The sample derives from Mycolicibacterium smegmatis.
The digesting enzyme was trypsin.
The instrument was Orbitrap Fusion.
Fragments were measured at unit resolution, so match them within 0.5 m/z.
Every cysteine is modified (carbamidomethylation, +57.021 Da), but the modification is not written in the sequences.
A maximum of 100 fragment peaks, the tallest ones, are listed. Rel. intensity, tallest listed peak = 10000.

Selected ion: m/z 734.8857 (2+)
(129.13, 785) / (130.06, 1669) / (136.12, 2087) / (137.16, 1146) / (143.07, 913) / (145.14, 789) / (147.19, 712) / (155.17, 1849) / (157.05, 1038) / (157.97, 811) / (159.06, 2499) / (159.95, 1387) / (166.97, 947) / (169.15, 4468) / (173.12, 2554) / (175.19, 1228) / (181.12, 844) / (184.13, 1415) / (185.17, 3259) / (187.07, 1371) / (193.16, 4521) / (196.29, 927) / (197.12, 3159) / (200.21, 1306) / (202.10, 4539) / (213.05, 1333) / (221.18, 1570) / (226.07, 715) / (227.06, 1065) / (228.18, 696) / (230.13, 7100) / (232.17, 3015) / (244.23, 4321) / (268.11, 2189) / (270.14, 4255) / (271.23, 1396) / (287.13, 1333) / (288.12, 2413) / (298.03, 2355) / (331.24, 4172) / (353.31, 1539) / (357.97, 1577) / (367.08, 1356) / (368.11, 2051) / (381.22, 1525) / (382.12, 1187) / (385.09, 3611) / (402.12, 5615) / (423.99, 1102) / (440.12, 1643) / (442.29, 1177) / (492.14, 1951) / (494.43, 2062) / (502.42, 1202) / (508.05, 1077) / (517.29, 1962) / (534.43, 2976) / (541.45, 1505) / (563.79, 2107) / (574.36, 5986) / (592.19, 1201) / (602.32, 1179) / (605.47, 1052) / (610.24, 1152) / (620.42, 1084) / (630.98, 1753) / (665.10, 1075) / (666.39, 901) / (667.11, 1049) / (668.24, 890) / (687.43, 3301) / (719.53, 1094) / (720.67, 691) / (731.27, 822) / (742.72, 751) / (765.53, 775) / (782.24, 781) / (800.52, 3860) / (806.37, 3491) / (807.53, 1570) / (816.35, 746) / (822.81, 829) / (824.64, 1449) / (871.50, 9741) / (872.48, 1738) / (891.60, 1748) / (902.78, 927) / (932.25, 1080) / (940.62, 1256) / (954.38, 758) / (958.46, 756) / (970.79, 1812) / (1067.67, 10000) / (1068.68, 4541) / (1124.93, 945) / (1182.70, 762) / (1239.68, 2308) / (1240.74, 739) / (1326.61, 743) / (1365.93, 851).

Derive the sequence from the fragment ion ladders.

The 2+ precursor ion, m/z 734.8857, has neutral mass 1467.757 Da.

y series, read from the C-terminus, starting from water plus a proton (19.018):
y1 147.19: +128.17 = K/Q
y2 244.23: +97.04 = P
y3 331.24: +87.01 = S
y(n) 517.29: +186.05 = tentatively W, or A + D, or E + G, or S + V, order unknown
y(n) 574.36: +57.07 = G
y(n) 687.43: +113.07 = L/I
y(n) 800.52: +113.09 = L/I
y(n) 871.50: +70.98 = A
y(n) 1067.67: +196.17 = tentatively P + V, order unknown
y(n) 1182.70: +115.03 = D
y(n) 1239.68: +56.98 = G
Remainder from the last y ion to MH+: 229.08 = tentatively D + N, or K/Q + T, order unknown

The b series is read from the N-terminus and starts from a proton (1.007):
b2 230.13: +229.12 = tentatively D + N, or K/Q + T, order unknown
b3 287.13: +57.00 = G
b4 402.12: +114.99 = D
b(n) 782.24: +380.12 = an unread stretch

These singly charged ions give only part of the sequence: (229.12 Da)GD(196.17 Da)ALLG(186.05 Da)SP(K/Q). L is written for L/I.

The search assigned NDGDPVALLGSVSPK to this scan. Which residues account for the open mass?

ND weighs 229.070, for the gap of 229.12.
PV weighs 196.121, for the gap of 196.17.
SV weighs 186.100, for the gap of 186.05.
Whole peptide: calculated 1467.757 Da, measured 1467.757.

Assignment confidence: 99%
Fragment matches: y(1)-H2O = 129.13 | y(1) = 147.19 | a(2) = 202.10 | b(2)-NH3 = 213.05 | y(2)-H2O = 226.07 | b(2) = 230.13 | y(2) = 244.23 | b(3)-NH3 = 270.14 | b(3) = 287.13 | y(3) = 331.24 | b(4)-NH3 = 385.09 | b(4) = 402.12 | y(5) = 517.29 | y(11)++ = 534.43 | y(6) = 574.36 | y(13)++ = 620.42 | y(7) = 687.43 | b(8)-NH3 = 765.53 | b(8) = 782.24 | y(8) = 800.52 | y(9) = 871.50 | y(9) iso1 = 872.48 | y(11) = 1067.67 | y(11) iso1 = 1068.68 | y(12) = 1182.70 | y(13) = 1239.68 | y(13) iso1 = 1240.74